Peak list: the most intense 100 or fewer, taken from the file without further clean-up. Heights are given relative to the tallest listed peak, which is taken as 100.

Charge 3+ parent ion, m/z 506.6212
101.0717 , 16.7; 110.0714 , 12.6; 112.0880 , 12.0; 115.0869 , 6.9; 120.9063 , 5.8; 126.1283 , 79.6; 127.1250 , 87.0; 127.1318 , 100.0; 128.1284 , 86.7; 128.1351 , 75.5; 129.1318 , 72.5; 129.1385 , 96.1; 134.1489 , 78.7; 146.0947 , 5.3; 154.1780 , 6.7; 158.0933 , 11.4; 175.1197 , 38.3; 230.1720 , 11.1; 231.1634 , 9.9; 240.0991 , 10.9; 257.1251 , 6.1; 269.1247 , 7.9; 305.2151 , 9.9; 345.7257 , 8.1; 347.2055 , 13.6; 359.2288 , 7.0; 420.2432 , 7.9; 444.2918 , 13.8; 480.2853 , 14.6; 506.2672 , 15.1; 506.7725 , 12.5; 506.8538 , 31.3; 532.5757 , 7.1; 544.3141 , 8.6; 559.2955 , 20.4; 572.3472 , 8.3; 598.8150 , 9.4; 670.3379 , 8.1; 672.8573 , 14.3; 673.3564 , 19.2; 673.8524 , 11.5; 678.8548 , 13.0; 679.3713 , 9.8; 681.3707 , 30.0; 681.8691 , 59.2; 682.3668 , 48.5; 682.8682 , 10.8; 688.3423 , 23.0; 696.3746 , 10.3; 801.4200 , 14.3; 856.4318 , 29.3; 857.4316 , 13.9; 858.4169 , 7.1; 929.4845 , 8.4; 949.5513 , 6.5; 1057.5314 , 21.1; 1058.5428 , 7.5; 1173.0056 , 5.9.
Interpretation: [+304.2071]-RQQLEQQQR
Chance of being right: 99%
Next best: none
Formula: C56[13C]7H109N21[15N]2O20
Error: +1.5 ppm
Bonds covered: 7 of 8
Source protein: Traf2 and NCK-interacting protein kinase (Tnik, P83510)
Species: Mus musculus
Observed mass: 1516.842 Da
Identified fragments: 175.12 y1 | 559.30 y4 | 688.34 y5 | 801.42 y6 | 929.48 y7 | 1057.53 y8 | 231.16 b1(2+) | 480.29 b5(2+) | 544.31 b6(2+) | 158.09 y1-NH3 | 670.34 y5-H2O | 572.35 b2-NH3 | 101.07 Q immonium | 112.09 R-NH3 immonium | 305.22 intact tag | 126.13 tag reporter | 127.13 tag reporter | 127.13 tag reporter | 128.13 tag reporter | 128.14 tag reporter | 129.13 tag reporter | 129.14 tag reporter | 134.15 tag reporter | 1058.54 y8 13C

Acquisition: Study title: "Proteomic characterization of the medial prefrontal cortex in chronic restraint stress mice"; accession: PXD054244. Species of origin: Mus musculus. Conditions of this sample: material: medial prefrontal cortex. Digestion: trypsin. The experiment used Orbitrap Fusion Lumos as its mass spectrometer.